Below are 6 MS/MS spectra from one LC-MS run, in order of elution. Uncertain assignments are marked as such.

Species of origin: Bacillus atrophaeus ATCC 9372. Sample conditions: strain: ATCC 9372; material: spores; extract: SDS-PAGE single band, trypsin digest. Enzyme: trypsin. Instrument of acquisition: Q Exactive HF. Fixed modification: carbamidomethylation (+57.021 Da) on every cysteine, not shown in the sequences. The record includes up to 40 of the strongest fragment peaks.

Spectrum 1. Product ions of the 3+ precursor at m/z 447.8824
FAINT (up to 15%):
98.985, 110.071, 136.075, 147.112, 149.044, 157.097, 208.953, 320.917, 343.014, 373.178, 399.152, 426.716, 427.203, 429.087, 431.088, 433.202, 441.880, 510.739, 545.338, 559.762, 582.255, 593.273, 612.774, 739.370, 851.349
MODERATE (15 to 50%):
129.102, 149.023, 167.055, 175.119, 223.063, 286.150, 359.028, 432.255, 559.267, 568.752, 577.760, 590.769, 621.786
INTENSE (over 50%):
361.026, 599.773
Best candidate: VGAATETELKER with a calcium ion in place of two protons (+37.947 Da); the site is not settled [weak, 40%] / anything else [weak, 60%]
Ion assignments: a2 129.10, b2 157.10, y1 175.12, y2-H2O 286.15, y3 432.26, p-H2O³⁺ 441.88, b10-H2O²⁺ 510.74, y4 545.34, y10²⁺ 593.27, y11-H2O²⁺ 612.77, y11²⁺ 621.79

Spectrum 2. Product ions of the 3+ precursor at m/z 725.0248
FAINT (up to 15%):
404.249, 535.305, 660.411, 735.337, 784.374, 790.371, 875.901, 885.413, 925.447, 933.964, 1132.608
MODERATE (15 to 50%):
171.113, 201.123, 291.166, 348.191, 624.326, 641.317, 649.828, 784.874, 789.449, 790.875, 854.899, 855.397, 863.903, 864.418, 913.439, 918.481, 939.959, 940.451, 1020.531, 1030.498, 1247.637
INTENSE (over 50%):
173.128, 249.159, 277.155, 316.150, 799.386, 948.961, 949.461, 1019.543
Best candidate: IYAVEPSDSPVLSGGKPGPHK plus a calcium ion in place of two protons (+37.947 Da), site not determined [weak, 40%] / anything else [weak, 60%]
Ion assignments: internal AV 171.11, internal LS-CO 173.13, internal LS 201.12, a2 249.16, b2 277.16, b3 348.19, y5 535.31, y16-H2O²⁺ 790.37, y16-NH3²⁺ 790.88, y16²⁺ 799.39, y17-H2O²⁺ 854.90, y17-NH3²⁺ 855.40, y17²⁺ 863.90, y18²⁺ 913.44, y19-H2O²⁺ 939.96, y19-NH3²⁺ 940.45, y19²⁺ 948.96, y19²⁺ 13C 949.46, y20²⁺ 1030.50

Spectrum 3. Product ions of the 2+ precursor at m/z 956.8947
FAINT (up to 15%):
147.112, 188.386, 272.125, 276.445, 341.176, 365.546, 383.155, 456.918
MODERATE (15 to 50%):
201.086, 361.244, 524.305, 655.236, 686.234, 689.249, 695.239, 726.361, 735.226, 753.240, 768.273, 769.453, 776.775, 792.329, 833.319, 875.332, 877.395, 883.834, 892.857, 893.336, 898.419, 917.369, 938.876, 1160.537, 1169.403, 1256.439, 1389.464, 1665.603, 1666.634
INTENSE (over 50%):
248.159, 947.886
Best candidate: EAEAAGADYVGDSDYITK, carrying a potassium ion in place of a proton (+37.956 Da) at an undetermined site [weak, 40%] / anything else [weak, 60%]
Ion assignments: y1 147.11, b2 201.09, y2 248.16, y3 361.24, y4 524.31, y6 726.36, b8-H2O 735.23, b8 753.24, y8 898.42, p-H2O²⁺ 947.89, y10 1160.54, b12-H2O 1169.40, b13-H2O 1256.44, b14 1389.46, b16 1665.60

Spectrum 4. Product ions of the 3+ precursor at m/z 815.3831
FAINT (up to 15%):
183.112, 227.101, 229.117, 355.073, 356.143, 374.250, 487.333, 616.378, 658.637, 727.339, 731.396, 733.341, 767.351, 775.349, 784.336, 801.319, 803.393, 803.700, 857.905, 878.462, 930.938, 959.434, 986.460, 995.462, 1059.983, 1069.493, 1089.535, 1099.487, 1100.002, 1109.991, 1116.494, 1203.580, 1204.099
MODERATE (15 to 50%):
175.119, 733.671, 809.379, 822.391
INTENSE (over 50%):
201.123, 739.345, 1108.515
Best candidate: EVPEEFAPGISKEDFDEIAKR plus a potassium ion in place of a proton (+37.956 Da), site not determined [strong, 90%]
Ion assignments: y1 175.12, a2 201.12, internal PE 227.10, b2 229.12, internal PEE 356.14, y3 374.25, y4 487.33, y5 616.38, y6 731.40, y19³⁺ 739.35, b7-H2O 784.34, p-H2O³⁺ 809.38, y7 878.46, y16²⁺ 930.94, y17-H2O²⁺ 986.46, y17²⁺ 995.46, y18²⁺ 1059.98, b10 1069.49, y19-H2O²⁺ 1099.49, y19-NH3²⁺ 1100.00, y19²⁺ 1108.52

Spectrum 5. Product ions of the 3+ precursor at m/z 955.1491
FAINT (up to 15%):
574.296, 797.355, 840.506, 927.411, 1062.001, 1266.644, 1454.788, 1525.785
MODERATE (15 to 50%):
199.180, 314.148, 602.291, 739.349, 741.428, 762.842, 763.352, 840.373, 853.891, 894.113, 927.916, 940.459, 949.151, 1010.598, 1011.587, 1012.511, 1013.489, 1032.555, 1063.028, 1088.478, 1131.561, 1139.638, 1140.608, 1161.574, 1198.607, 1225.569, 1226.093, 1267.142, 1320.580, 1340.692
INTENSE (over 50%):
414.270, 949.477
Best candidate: SPFGGGVHTPELHADSLEGLVAQQPGLK, carrying a sodium ion in place of a proton (+21.982 Da) at an undetermined site [weak, 40%] / anything else [weak, 60%]
Ion assignments: b3-H2O 314.15, y4 414.27, a7 574.30, b7 602.29, b8 739.35, y7 741.43, b15²⁺ 762.84, b16-H2O²⁺ 797.36, y8 840.51, b17-H2O²⁺ 853.89, b18²⁺ 927.41, b18²⁺ 13C 927.92, p-H2O³⁺ 949.15, p-NH3³⁺ 949.48, y10 1010.60, y19²⁺ 1012.51, b21²⁺ 1062.00, y20²⁺ 1063.03, b11 1088.48, y21²⁺ 1131.56, y11 1139.64, b23²⁺ 1161.57, b24²⁺ 1225.57, y25²⁺ 1266.64, y25²⁺ 13C 1267.14, y14 1454.79

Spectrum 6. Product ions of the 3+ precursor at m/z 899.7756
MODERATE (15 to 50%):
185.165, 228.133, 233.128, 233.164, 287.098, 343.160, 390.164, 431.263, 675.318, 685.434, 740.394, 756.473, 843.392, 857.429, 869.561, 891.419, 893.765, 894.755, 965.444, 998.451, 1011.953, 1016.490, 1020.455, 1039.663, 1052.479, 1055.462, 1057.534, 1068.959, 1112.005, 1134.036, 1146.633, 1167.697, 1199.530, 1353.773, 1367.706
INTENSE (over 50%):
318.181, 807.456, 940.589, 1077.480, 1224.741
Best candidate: GLFIINPEGELQYQTVFHNNIGR, carrying a calcium ion in place of two protons (+37.947 Da) at an undetermined site [weak, 40%] / anything else [weak, 60%]
Ion assignments: b3 318.18, b4 431.26, y7 857.43, p-H2O³⁺ 893.77, y17-NH3²⁺ 1011.95, y17²⁺ 1020.46, y9 1057.53, y18-NH3²⁺ 1068.96, y18²⁺ 1077.48, y19²⁺ 1134.04